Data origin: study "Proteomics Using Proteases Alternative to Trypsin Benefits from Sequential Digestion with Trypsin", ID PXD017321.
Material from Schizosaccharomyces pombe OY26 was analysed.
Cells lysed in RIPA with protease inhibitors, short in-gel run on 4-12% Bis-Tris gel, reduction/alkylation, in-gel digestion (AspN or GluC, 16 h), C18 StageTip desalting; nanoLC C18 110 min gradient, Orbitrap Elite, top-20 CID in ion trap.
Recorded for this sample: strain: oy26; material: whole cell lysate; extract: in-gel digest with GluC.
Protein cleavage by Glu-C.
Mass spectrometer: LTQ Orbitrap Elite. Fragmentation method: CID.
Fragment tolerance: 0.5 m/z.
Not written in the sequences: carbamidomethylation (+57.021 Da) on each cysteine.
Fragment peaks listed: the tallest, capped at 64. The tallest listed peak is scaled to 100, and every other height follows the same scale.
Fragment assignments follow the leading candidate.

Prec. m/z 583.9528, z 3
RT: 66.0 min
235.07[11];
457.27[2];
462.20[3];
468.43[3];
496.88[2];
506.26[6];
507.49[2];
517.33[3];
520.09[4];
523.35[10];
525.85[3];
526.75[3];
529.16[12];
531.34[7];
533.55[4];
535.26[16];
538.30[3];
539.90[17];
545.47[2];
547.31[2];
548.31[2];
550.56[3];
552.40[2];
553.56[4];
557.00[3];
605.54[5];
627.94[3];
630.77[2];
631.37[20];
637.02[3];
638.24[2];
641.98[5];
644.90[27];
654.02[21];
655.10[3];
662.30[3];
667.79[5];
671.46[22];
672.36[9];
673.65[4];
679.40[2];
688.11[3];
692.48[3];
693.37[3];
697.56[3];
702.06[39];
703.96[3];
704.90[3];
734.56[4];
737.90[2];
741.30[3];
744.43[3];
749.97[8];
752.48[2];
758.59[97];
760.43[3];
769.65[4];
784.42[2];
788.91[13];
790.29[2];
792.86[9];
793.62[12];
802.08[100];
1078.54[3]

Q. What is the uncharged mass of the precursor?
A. In daltons, 1748.837, from (m/z − 1.00728) × 3.

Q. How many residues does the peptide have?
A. A total of 15 residues.

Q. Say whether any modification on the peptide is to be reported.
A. No, nothing to report.

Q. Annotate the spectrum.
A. y2 +SE at 235.07; y4 +NL at 462.20; b4 at 457.27; b9++ at 539.90; b11++ +PI at 644.90; b12++ +N at 702.06; b13++ +L at 758.59; b14++ +S at 802.08; b14+++ at 535.26; b14-H2O++ at 792.86; b14-H2O+++ at 529.16

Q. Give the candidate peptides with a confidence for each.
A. GHYVSKDYQPINLSE
Probability: 99%
Alternative assignments: none